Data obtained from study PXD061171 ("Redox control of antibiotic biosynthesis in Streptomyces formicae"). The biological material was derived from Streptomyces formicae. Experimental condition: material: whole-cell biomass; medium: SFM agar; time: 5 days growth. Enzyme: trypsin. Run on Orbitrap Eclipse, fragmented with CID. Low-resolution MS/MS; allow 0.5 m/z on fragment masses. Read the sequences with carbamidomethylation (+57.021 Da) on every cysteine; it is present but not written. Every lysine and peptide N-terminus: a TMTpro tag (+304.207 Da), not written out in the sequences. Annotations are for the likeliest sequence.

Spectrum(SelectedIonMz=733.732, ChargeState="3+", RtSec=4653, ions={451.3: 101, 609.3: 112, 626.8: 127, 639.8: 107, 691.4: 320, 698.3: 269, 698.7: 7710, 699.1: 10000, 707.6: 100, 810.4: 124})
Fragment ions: y3-NH3 (691.4)
Call: DEDITIVMGVNQEK
Estimated probability: 0.60
Other candidates: other (0.40)
Measured neutral mass: 2198.174 Da